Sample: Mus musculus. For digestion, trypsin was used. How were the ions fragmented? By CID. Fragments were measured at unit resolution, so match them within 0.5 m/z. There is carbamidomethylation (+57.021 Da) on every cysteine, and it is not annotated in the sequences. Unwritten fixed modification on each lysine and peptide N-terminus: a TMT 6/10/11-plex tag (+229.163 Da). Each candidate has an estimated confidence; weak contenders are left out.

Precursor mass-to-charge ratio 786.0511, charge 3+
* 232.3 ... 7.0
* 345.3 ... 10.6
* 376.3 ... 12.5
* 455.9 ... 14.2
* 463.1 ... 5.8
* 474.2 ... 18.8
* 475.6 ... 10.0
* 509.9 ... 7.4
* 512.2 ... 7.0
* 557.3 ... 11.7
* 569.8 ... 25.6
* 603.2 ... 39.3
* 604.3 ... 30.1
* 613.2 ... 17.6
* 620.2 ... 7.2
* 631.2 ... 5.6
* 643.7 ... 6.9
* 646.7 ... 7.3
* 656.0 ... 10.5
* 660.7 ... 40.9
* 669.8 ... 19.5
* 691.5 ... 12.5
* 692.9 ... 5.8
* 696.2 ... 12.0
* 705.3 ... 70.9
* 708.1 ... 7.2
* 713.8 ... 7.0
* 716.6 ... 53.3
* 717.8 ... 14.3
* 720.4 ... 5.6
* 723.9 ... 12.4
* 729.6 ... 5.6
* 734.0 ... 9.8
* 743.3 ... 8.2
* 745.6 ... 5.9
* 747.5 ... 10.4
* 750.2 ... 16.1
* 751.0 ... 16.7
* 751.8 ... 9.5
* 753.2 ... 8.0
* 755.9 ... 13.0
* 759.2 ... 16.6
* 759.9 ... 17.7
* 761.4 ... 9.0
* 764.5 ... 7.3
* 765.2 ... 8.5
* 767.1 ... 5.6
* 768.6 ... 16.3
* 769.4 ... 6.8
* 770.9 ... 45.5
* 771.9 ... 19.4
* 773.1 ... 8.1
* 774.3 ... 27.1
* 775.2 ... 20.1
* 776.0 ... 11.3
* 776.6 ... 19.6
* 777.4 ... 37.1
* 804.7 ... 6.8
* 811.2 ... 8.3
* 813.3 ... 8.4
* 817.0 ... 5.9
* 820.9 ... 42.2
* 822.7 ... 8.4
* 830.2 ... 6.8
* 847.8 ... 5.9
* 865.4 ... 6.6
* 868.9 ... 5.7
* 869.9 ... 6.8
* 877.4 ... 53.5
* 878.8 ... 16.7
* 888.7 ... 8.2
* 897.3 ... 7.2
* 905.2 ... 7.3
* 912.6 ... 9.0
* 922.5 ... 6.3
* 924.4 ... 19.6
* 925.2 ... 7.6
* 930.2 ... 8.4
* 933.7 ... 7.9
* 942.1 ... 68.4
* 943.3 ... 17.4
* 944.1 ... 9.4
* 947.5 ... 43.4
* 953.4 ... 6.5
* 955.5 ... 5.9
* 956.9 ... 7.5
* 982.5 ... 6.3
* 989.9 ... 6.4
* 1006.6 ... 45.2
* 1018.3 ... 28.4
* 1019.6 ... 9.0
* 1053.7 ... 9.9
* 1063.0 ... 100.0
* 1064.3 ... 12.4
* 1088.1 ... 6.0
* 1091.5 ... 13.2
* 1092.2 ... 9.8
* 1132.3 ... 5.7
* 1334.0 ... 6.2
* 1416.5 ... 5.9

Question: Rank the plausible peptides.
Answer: HQQDGDLDSLACALEEIGR
Estimated confidence: 99%

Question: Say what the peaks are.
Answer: y2 = 232.3, y3 = 345.3, y4 = 474.2, y5 = 603.2, y6 = 716.6, y8 = 947.5, y9 = 1018.3, y9++ = 509.9, y13++ = 723.9, b6++ = 455.9, b7++ = 512.2, b8++ = 569.8, b9++ = 613.2, b10++ = 669.8, b11++ = 705.3, b13++ = 820.9, b14++ = 877.4, b15++ = 942.1, b16++ = 1006.6, b17++ = 1063.0, b18++ = 1091.5, b4-H2O = 720.4, b5-H2O = 777.4, b10-H2O++ = 660.7, b11-H2O++ = 696.2

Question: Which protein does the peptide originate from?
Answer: Netrin receptor UNC5D (Unc5d, Q8K1S2), residues 912 to 930.

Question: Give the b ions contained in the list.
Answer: b6, b7, b8, b9, b10, b11, b13, b14, b15, b16, b17 and b18.